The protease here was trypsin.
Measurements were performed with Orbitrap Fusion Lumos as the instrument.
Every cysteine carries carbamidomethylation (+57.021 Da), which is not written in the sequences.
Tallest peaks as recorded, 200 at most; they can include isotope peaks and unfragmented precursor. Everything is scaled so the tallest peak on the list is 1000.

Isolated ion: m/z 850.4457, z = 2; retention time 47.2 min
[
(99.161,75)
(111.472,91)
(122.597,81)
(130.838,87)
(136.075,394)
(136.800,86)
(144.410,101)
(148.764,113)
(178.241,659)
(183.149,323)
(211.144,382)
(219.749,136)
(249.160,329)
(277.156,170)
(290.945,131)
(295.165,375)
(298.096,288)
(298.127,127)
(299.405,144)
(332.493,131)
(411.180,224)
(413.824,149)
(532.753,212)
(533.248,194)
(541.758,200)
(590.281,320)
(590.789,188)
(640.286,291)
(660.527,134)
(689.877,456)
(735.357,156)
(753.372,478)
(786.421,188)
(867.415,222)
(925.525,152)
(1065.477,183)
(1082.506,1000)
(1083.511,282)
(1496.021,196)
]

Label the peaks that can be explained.
295.165 [y2] | 298.096 [b2] | 411.180 [b3] | 640.286 [b5] | 753.372 [b6] | 867.415 [b7] | 1082.506 [b9] | 541.758 [b9 2+] | 590.281 [b10 2+] | 277.156 [y2-H2O] | 735.357 [b6-H2O] | 1065.477 [b9-NH3] | 532.753 [b9-H2O 2+] | 533.248 [b9-NH3 2+] | 183.149 [int. PI-CO] | 211.144 [int. PI] | 136.075 [Imm-Y] | 1083.511 [b9 isotope]

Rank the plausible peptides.
CHITQINTNPIIYI
Certainty: 0.99

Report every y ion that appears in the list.
y2.

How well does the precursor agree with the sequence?
With a calculated m/z of 850.4454, the error comes to +0.3 ppm.